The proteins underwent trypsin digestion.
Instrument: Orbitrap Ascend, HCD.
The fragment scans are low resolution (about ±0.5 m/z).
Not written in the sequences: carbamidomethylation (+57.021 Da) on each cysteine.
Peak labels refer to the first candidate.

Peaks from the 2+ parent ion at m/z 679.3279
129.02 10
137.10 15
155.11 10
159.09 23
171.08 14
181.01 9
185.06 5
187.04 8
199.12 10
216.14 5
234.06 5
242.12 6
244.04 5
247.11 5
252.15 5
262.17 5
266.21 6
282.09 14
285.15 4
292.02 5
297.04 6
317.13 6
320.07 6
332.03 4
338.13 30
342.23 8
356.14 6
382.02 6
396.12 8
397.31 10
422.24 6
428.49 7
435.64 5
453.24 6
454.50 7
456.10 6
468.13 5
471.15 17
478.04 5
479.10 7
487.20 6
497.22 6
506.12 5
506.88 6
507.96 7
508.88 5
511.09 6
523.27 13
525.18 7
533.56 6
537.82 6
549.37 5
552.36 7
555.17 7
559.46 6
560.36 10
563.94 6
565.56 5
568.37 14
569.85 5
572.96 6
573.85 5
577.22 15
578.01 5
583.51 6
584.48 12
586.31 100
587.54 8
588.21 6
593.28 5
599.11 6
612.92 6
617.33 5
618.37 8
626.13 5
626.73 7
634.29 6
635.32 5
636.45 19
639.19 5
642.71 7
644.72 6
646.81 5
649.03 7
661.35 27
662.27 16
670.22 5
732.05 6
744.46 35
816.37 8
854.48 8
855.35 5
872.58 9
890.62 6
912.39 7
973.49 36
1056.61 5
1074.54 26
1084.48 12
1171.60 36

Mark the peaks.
{"155.11": "y1 +K[Label:13C(6)15N(2)]", "242.12": "y2 +S", "356.14": "y3 +N", "471.15": "y4 +D", "584.48": "y5 +L", "744.46": "y6 +C", "872.58": "y7 +Q", "973.49": "y8 +T", "1074.54": "y9 +T", "1171.60": "y10 +P", "586.31": "y10(2+)", "187.04": "b2 +SV", "137.10": "y1-H2O", "453.24": "y4-H2O", "854.48": "y7-H2O", "1056.61": "y9-H2O", "266.21": "b3-H2O", "159.09": "a2"}

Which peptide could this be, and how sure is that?
SVPTTQCLDNSK[Label:13C(6)15N(2)], high

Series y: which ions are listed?
y1, y2, y3, y4, y5, y6, y7, y8, y9 and y10.

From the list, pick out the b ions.
b2.

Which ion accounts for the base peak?
That peak, m/z 586.31, is y10(2+): the last 10 residues (PTTQCLDNSK), charge 2+.

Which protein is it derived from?
Proliferation marker protein Ki-67 (MKI67, P46013), residues 220 to 231.